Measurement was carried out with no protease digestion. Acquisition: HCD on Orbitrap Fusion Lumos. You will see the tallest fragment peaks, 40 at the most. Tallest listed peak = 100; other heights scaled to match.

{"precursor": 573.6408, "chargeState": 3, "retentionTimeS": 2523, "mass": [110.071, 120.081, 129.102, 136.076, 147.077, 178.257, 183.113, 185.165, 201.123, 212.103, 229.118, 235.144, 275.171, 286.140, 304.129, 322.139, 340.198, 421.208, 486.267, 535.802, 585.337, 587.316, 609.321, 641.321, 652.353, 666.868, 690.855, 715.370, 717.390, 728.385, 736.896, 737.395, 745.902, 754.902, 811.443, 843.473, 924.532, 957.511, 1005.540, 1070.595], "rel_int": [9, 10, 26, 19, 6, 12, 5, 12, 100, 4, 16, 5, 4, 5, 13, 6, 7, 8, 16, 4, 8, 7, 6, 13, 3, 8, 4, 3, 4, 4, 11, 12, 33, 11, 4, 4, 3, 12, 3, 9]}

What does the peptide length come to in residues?
It has 15 residues.

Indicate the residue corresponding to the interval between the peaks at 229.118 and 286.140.
The distance between the peaks is 57.022, which fits the residue mass of glycine (G), 57.021.

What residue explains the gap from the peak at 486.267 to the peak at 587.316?
The gap equals 101.049 and corresponds to threonine (T), which has a residue mass of 101.048.

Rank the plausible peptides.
{"DLGTYVINKQTPNKQ": "near certain, 99%"}

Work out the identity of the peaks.
  136.076 Y immonium
  147.077 y1
  201.123 a2
  212.103 internal PN
  229.118 b2
  275.171 y2
  286.140 b3
  304.129 internal GTY-H2O
  322.139 internal GTY
  340.198 internal PNK
  421.208 internal GTYV
  486.267 y4
  535.802 y9(2+)
  585.337 y10(2+)
  587.316 y5
  666.868 y11(2+)
  715.370 y6
  717.390 y12(2+)
  736.896 y13-H2O(2+)
  737.395 y13-NH3(2+)
  745.902 y13(2+)
  843.473 y7
  957.511 y8
  1070.595 y9

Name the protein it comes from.
Frataxin, mitochondrial (FXN, Q16595), residues 139 to 153.

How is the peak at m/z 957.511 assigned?
The ion y8 accounts for m/z 957.511: the last 8 residues (NKQTPNKQ), charge 1+.